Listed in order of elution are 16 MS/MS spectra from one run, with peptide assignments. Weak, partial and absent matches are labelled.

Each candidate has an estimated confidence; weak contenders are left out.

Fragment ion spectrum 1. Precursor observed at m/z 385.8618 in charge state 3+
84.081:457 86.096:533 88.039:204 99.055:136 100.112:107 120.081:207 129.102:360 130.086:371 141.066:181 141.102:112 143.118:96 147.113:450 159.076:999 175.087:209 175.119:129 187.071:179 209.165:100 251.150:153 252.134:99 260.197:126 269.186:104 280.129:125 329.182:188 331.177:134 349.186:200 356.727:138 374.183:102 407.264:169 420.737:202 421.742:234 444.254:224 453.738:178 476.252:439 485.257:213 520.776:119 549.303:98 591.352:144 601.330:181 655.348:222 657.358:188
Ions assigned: Imm-K-NH3 (84.081), Imm-L/I (86.096), a1 (88.039), Imm-F (120.081), y1-H2O (129.102), y1-NH3 (130.086), y1 (147.113), a2 (159.076), b2 (187.071), y2 (260.197), y3 (407.264), y6(2+) (420.737), y7-H2O(2+) (476.252), y7(2+) (485.257), y8(2+) (520.776), y5-CH4SO (591.352), y5 (655.348)
Assignment: DAEK(+57.02)TM(+15.99)FLK
Estimated confidence: 0.70
Close rivals: something else 0.30
Neutral mass: 1154.564 Da

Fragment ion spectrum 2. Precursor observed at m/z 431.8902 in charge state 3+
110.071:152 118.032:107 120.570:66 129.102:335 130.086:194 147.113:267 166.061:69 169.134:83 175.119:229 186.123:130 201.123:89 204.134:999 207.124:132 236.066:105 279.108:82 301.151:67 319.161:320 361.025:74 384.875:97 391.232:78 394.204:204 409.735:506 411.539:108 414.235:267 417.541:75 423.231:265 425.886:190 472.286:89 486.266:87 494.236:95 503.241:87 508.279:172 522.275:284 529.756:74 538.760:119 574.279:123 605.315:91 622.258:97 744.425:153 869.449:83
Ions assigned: Imm-H (110.071), y1-H2O (129.102), y1-NH3 (130.086), y1 (147.113), y2-NH3 (201.123), b2 (279.108), y10(3+) (384.875), precursor-H2O(3+) (425.886), b8-H2O(2+) (494.236), b8(2+) (503.241), y9(2+) (508.279), b9-H2O(2+) (529.756), b9(2+) (538.760), b10(2+) (574.279)
Assignment: (+26.02)-DHEVNIRDAAK
Estimated confidence: 0.40
Close rivals: something else 0.60
Neutral mass: 1292.649 Da

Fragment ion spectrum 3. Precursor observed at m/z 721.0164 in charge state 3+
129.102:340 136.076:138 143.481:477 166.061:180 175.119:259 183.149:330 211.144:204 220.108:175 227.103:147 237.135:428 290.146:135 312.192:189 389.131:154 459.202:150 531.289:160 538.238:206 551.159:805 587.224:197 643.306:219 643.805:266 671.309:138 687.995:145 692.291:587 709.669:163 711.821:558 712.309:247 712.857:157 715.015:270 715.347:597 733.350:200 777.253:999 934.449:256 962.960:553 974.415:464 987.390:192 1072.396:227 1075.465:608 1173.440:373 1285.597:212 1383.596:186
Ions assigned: y1-H2O (129.102), Imm-Y (136.076), b2 (237.135), y17(3+) (687.995), precursor-H2O(3+) (715.015), precursor-NH3(3+) (715.347), y16(2+) (962.960)
Assignment: VHSEEYEK(+57.02)NQAEIEATVK
Estimated confidence: 0.15
Close rivals: VHSEEYEKNQAE(+57.02)IEATVK 0.05; VHSEEYEKNQAEIE(+57.02)ATVK 0.05; VHSEEYE(+57.02)KNQAEIEATVK 0.05; something else 0.70
The doubt is over which residue is modified.
Neutral mass: 2160.027 Da

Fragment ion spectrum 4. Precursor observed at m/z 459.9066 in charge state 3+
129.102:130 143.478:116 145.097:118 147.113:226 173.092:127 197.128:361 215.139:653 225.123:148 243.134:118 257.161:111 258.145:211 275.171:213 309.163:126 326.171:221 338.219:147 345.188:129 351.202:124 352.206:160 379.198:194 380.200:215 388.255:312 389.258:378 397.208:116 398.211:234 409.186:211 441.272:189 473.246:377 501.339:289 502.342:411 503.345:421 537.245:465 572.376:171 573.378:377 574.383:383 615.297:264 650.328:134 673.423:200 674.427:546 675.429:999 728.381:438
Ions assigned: no ion series assigned
Assignment: no confident match
Neutral mass: 1376.698 Da

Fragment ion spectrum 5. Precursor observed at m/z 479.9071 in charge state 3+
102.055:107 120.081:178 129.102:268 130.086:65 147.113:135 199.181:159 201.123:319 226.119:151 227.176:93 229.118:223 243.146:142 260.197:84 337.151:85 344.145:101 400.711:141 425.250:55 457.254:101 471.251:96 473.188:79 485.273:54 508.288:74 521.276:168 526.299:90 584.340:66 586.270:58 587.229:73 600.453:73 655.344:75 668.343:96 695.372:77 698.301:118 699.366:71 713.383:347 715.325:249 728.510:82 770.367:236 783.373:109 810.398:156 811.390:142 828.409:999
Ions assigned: Imm-E (102.055), Imm-F (120.081), y1-H2O (129.102), y1-NH3 (130.086), y1 (147.113), y2 (260.197), b3 (425.250), b4-H2O (508.288), y4 (521.276), b4 (526.299), b5 (655.344), y5 (668.343), b6 (770.367), y6 (783.373)
Assignment: (+26.02)-ERITEDFNM(+15.99)LK
Estimated confidence: 0.80
Close rivals: something else 0.20
Neutral mass: 1436.699 Da

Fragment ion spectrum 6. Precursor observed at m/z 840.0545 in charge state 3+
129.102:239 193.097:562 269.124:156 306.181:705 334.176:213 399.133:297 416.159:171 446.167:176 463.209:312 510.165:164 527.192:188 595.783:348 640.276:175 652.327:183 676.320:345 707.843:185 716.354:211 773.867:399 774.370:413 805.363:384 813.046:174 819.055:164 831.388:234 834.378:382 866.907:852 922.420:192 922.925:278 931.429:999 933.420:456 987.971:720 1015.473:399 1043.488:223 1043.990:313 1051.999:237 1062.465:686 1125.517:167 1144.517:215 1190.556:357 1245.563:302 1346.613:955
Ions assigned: b3-NH3 (399.133), b3 (416.159), y3 (463.209), b4-NH3 (527.192), y9(2+) (595.783), b5-NH3 (640.276), y10(2+) (652.327), y5 (676.320), y11-NH3(2+) (707.843), y11(2+) (716.354), y12(2+) (773.867), y12(2+) iso1 (774.370), y6 (805.363), precursor-NH3(3+) (834.378), y13(2+) (866.907), y14-H2O(2+) (922.420), y14-H2O(2+) iso1 (922.925), y14(2+) (931.429), y7 (933.420), y15(2+) (987.971), y16-NH3(2+) (1043.488), y16-NH3(2+) iso1 (1043.990), y16(2+) (1051.999), y8 (1062.465), y9 (1190.556)
Assignment: (+42.01)-QNMQLEWDQLKEQENVC(+57.02)QR
Estimated confidence: 0.30
Close rivals: something else 0.70
Neutral mass: 2517.142 Da

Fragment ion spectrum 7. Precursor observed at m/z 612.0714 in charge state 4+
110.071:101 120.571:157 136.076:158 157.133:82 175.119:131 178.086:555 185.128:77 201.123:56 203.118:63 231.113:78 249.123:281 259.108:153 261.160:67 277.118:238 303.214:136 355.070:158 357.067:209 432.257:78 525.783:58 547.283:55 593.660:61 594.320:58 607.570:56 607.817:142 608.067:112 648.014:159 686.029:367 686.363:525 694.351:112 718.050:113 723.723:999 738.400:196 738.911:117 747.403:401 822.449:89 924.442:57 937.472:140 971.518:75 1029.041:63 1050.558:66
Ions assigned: Imm-H (110.071), Imm-Y (136.076), int(AL-CO) (157.133), y1 (175.119), a1 (178.086), int(AL) (185.128), a2 (249.123), b2-H2O (259.108), b2 (277.118), y2 (303.214), y3 (432.257), y8(2+) (525.783), y4 (547.283), y14(3+) (593.660), precursor-H2O(4+) (607.570), precursor-NH3(4+) (607.817), precursor-NH3(4+) iso1 (608.067), y15(3+) (648.014), y16(3+) (686.029), y16(3+) iso1 (686.363), y5 (694.351), y17(3+) (723.723), y18(3+) (747.403), y6 (822.449), y7 (937.472), y15(2+) (971.518), y8 (1050.558)
Assignment: (+42.01)-YALNYQRPPLHIDKFDEKR
Estimated confidence: 0.85
Close rivals: something else 0.15
Molecular formula: C112H169N31O31; Protein match: Mitotic chromosome and X-chromosome-associated protein mix-1 (mix-1, Q09591); Neutral mass: 2444.256 Da

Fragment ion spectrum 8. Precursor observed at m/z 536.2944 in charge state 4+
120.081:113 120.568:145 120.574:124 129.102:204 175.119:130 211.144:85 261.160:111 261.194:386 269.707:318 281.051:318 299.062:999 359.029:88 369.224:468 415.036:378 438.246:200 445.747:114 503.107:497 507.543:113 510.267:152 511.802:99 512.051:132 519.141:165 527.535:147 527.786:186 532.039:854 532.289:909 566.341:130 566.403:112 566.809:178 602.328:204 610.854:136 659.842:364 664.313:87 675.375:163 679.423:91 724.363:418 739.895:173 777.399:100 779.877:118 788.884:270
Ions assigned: b2(2+) (129.102), y1 (175.119), int(PL) (211.144), y3 (369.224), y4-H3PO4 (438.246), y7(2+) (445.747), y8(2+) (510.267), precursor-H3PO4(4+) (511.802), precursor-H3PO4(4+) iso1 (512.051), precursor-NH3(4+) (532.039), precursor-NH3(4+) iso1 (532.289), y5-H3PO4 (566.341), b5 (566.403), y9(2+) (566.809), y10(2+) (602.328), y11-H3PO4(2+) (610.854), y11(2+) (659.842), y5 (664.313), y12-H3PO4(2+) (675.375), y6-H3PO4 (679.423), y12(2+) (724.363), y13-H3PO4(2+) (739.895), y6 (777.399), y13-H2O(2+) (779.877), y13(2+) (788.884)
Assignment: KKPLVEEDALEILKS(+79.97)PPR
Estimated confidence: 0.99
Molecular formula: C93H161N24O31P; Protein match: Condensin complex subunit capg-1 (capg-1, G5EFJ4); Neutral mass: 2141.148 Da

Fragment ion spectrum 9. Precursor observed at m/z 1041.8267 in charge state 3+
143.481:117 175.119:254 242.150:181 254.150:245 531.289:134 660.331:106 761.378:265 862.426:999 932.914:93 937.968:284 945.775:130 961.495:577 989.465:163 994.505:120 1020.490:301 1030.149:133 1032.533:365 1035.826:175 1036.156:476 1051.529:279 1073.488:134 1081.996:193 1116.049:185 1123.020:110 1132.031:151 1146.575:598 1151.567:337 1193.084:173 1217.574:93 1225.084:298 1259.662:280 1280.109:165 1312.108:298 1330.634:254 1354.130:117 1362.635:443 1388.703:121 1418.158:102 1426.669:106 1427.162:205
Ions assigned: no ion series assigned
Assignment: unidentified
Neutral mass: 3122.458 Da

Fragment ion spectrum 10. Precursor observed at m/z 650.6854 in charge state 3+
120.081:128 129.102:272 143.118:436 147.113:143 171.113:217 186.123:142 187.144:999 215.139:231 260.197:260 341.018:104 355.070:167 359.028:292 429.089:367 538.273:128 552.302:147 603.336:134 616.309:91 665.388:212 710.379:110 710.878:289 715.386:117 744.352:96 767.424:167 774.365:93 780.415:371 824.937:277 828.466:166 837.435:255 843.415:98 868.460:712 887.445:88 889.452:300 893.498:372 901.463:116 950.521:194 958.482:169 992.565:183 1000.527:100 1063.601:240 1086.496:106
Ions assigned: y1-H2O (129.102), int(GI-CO) (143.118), y1 (147.113), int(GI) (171.113), a2 (187.144), b2 (215.139), y2 (260.197), y4 (552.302), y5 (665.388), y13(2+) (767.424), b7 (774.365), y6 (780.415), y14(2+) (824.937), y15(2+) (868.460), b8 (887.445), y7 (893.498), b9 (958.482), y8 (992.565), y9 (1063.601)
Assignment: TISDK(+57.02)DGIAVIDLYELK
Estimated confidence: 0.50
Close rivals: TISDKD(+57.02)GIAVIDLYELK 0.20; something else 0.30
The doubt is over which residue is modified.
Neutral mass: 1949.034 Da

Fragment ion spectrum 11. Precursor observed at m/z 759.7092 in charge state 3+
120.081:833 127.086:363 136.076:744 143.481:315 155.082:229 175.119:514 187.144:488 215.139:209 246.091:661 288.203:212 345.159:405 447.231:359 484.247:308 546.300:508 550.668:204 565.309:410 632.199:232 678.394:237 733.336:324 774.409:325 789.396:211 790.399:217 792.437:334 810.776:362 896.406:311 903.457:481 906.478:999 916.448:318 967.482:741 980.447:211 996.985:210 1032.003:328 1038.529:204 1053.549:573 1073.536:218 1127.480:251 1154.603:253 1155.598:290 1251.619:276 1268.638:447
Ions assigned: Imm-F (120.081), Imm-Y (136.076), y1 (175.119), b2 (246.091), y2 (288.203), b3 (345.159), y4 (565.309), y5 (678.394), b7 (733.336), y6 (792.437), b8 (896.406), y7 (906.478), y8 (1053.549), y18-NH3(2+) (1073.536), y9 (1154.603), y9 iso1 (1155.598), y10-NH3 (1251.619), y10 (1268.638)
Assignment: (+43.01)-AMVIGM(+15.99)AYLNTFNNLNYLR
Estimated confidence: 0.80
Close rivals: something else 0.20
Neutral mass: 2276.106 Da

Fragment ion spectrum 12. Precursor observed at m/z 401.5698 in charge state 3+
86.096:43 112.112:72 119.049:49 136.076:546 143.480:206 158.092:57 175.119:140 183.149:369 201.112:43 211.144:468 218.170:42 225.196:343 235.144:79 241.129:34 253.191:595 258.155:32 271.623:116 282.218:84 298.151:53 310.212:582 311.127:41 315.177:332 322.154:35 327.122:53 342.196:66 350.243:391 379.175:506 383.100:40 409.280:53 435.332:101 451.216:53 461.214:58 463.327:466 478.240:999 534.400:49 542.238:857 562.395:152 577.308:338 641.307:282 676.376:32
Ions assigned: Imm-L/I (86.096), a1 (112.112), Imm-Y (136.076), y1-NH3 (158.092), y1 (175.119), int(LP-CO) (183.149), int(LP) (211.144), a2 (225.196), b2 (253.191), y2-CH4SO (258.155), y4(2+) (271.623), int(PIV) (310.212), y3-CH4SO (315.177), y2 (322.154), b3 (350.243), y3 (379.175), int(PIVV) (409.280), a4 (435.332), b4 (463.327), y4-CH4SO (478.240), a5 (534.400), y4 (542.238), b5 (562.395), y5-CH4SO (577.308), y5 (641.307), y6-CH4SO (676.376)
Assignment: (+26.02)-LLPIVVYGM(+15.99)R
Estimated confidence: 0.90
Protein match: Condensin complex subunit 1 (dpy-28, Q9U2M1); Neutral mass: 1201.688 Da

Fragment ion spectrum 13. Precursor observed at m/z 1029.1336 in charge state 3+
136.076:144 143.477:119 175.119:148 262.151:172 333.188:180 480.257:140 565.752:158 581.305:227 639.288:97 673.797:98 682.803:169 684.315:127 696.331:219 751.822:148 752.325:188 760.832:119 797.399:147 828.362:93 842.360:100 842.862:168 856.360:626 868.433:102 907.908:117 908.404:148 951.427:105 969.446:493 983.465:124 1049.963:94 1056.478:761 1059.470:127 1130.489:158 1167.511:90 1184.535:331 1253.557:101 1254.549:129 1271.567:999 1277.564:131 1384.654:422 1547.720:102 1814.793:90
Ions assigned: Imm-Y (136.076), y1 (175.119), y2 (262.151), y3 (333.188), y4 (480.257), b10(2+) (565.752), y5 (581.305), b11(2+) (639.288), b12-H2O(2+) (673.797), b12(2+) (682.803), b6 (684.315), y6 (696.331), b14-H2O(2+) (760.832), b7 (797.399), b15-H2O(2+) (842.360), b15-H2O(2+) iso1 (842.862), y7 (856.360), b8 (868.433), b16(2+) (907.908), b16(2+) iso1 (908.404), b17(2+) (951.427), y8 (969.446), b9 (983.465), b19-H2O(2+) (1049.963), y9 (1056.478), b10 (1130.489), y10-NH3 (1167.511), y10 (1184.535), y11-H2O (1253.557), y11-NH3 (1254.549), y11 (1271.567), b11 (1277.564), y12 (1384.654), y13 (1547.720), b16 (1814.793)
Assignment: (+43.01)-MSTLHALADM(+15.99)FSSSYLSQSLC(+57.02)DTFASR
Estimated confidence: 0.35
Close rivals: something else 0.65
Neutral mass: 3084.379 Da

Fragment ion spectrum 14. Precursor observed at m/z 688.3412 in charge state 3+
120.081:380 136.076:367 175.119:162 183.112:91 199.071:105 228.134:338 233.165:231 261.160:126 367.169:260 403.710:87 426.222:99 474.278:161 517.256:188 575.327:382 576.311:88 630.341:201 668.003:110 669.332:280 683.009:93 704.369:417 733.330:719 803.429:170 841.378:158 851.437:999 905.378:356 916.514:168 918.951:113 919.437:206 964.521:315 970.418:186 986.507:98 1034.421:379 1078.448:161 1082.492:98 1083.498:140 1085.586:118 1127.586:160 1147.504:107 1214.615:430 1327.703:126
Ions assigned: Imm-F (120.081), y1 (175.119), a2 (233.165), b2 (261.160), y6(2+) (367.169), y6-CH4SO (669.332), y6 (733.330), b7 (803.429), y7-CH4SO (841.378), y7 (905.378), b8 (916.514), y8-CH4SO (970.418), y8 (1034.421), y9 (1147.504)
Assignment: FLDTVVQLLED(+57.02)PENM(+15.99)AR
Estimated confidence: 0.90
Molecular formula: C89H143N23O31S; Protein match: Condensin complex subunit 1 (dpy-28, Q9U2M1); Neutral mass: 2062.002 Da

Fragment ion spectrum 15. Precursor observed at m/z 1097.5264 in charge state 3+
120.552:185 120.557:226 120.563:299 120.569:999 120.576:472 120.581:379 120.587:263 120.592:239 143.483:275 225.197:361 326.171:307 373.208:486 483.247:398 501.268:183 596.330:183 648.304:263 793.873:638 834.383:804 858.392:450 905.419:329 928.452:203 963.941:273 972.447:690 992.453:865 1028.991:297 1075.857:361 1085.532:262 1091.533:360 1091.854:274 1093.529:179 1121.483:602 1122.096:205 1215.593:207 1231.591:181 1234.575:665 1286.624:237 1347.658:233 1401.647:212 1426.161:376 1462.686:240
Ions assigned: y3 (373.208), y4 (501.268), y5 (648.304), b14(2+) (793.873), y6 (834.383), b15(2+) (858.392), y7 (905.419), y8-CH4SO (928.452), b17-NH3(2+) (963.941), b17(2+) (972.447), y8 (992.453), b18(2+) (1028.991), b19(2+) (1085.532), precursor-NH3(3+) (1091.854), y9 (1121.483), b10 (1215.593), y10 (1234.575), b11 (1286.624), y11 (1347.658), b12 (1401.647), y12 (1462.686)
Assignment: (+42.01)-IIDDLENKTMADNAELDIIESAWM(+15.99)QPEK
Estimated confidence: 0.45
Close rivals: IIDDLENK(+42.01)TMADNAELDIIESAWM(+15.99)QPEK 0.05; something else 0.50
The doubt is over which residue is modified.
Neutral mass: 3289.557 Da

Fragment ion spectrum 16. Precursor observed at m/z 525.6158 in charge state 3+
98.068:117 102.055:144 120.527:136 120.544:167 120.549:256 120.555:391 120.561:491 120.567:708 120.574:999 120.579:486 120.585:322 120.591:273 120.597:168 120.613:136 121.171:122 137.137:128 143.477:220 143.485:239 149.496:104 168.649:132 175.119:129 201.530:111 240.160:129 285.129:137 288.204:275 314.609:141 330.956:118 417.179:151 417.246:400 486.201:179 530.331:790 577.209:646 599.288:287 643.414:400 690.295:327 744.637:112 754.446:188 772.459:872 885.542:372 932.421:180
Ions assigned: Imm-E (102.055), y1 (175.119), b2-H2O (285.129), y2 (288.204), b3 (417.179), y3 (417.246), y4 (530.331), b4 (577.209), y5 (643.414), b5 (690.295), y6-H2O (754.446), y6 (772.459), y7 (885.542), b7 (932.421)
Assignment: (+42.01)-M(+15.99)INC(+57.02)LLELLELR
Estimated confidence: 0.85
Close rivals: something else 0.15
Molecular formula: C68H119N17O21S2; Protein match: Condensin complex subunit 1 (dpy-28, Q9U2M1); Neutral mass: 1573.826 Da

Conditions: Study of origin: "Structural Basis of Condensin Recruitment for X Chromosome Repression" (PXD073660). The sample under study is from Caenorhabditis elegans. Recorded for this sample: treatment: BS3 cross-linking; dose: 0.5 mM BS3; extract: in-gel trypsin digest of cross-linked bands. Digestion enzyme: trypsin. MS used: Orbitrap Ascend.